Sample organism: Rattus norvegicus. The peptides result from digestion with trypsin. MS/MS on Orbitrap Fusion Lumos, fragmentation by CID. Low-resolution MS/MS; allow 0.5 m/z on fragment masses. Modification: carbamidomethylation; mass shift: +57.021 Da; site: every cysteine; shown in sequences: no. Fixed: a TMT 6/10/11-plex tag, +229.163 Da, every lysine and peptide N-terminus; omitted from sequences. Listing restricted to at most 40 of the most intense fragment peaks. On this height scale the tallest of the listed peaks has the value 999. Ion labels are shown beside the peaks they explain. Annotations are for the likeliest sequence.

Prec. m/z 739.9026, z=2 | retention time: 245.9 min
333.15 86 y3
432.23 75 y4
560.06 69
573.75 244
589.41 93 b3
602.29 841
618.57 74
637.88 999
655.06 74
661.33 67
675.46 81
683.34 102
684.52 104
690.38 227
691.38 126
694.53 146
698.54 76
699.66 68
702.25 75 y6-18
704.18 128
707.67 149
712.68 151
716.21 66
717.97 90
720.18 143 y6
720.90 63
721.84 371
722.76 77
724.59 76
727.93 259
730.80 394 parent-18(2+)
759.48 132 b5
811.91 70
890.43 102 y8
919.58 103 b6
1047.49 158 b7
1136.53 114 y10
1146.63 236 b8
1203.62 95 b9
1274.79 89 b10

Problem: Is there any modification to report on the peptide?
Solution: No modifications to list.

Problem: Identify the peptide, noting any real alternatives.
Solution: IFVGLCQVGAW (secure, 99%)